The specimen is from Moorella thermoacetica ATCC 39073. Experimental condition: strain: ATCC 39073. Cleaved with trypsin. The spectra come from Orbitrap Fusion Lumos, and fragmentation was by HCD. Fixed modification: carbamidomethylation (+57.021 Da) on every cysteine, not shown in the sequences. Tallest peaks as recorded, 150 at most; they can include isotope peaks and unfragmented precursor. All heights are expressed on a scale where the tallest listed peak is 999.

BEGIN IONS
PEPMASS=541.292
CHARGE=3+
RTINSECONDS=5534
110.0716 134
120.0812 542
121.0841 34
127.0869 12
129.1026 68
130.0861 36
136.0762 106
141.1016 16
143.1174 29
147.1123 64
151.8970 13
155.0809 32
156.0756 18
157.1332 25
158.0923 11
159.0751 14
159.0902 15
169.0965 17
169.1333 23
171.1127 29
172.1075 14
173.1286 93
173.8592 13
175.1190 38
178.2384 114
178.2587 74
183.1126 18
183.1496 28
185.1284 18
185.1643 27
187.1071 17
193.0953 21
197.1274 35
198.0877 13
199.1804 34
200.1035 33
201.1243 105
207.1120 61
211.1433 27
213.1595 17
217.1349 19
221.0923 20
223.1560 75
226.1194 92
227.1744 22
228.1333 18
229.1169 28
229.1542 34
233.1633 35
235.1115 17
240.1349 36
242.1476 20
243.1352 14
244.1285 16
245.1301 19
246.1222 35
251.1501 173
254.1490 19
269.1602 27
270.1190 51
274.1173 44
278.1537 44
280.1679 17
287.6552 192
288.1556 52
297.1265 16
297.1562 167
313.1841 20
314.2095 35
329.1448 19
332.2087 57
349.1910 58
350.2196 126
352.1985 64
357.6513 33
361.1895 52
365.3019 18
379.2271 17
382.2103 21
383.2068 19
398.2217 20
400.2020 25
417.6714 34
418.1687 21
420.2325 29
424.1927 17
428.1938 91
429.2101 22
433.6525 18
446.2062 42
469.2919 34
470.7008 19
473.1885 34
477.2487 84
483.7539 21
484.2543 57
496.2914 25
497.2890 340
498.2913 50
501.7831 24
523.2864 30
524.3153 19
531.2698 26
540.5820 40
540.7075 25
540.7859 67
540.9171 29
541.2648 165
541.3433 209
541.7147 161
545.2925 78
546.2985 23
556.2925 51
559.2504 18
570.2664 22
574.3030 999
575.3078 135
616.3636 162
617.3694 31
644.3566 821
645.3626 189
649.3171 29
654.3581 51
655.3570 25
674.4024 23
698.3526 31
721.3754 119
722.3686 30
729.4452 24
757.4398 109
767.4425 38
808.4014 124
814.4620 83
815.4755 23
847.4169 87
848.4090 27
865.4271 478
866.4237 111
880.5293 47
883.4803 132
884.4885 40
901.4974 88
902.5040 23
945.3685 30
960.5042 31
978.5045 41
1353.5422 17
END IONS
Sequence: HLVFFIGSFPGAAMK 99%
Theoretical neutral mass: 1620.8487 Da
Intensity explained: 67%
Cleavages seen: 13 of 14
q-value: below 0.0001
From protein: Cobalamin B12-binding protein (Moth_1447, Q2RII2)
Location: 13-27
Taxon: Moorella thermoacetica
Residues whose order the peaks leave open: H1-L2
What each peak is: 110.07 -> Imm-H, 120.08 -> Imm-F, 121.08 -> Imm-F+i, 127.09 -> PG-28 internal, 129.10 -> y1-18, 130.09 -> y1-17, 143.12 -> IG-28 internal, 147.11 -> y1, 155.08 -> PG internal, 171.11 -> IG internal, 185.16 -> LV-28 internal, 200.10 -> GAA internal, 213.16 -> LV internal, 217.13 -> FP-28 internal, 223.16 -> a2, 226.12 -> PGA internal, 245.13 -> FP internal, 251.15 -> b2, 278.15 -> y2, 287.66 -> y6(2+), 288.16 -> y6(2+)+i, 297.16 -> PGAA internal, 332.21 -> b3-18, 349.19 -> y3, 350.22 -> b3, 361.19 -> y7(2+), 379.23 -> b6(2+), 420.23 -> y4, 428.19 -> PGAAM internal, 469.29 -> a4, 477.25 -> y5, 497.29 -> b4, 498.29 -> b4+i, 574.30 -> y6, 575.31 -> y6+i, 616.36 -> a5, 617.37 -> a5+i, 644.36 -> b5, 645.36 -> b5+i, 721.38 -> y7, 729.45 -> a6, 757.44 -> b6, 808.40 -> y8, 814.46 -> b7, 847.42 -> y9-18, 848.41 -> y9-17, 865.43 -> y9, 866.42 -> y9+i, 883.48 -> b8-18, 884.49 -> b8-18+i, 901.50 -> b8, 902.50 -> b8+i, 960.50 -> y10-18, 978.50 -> y10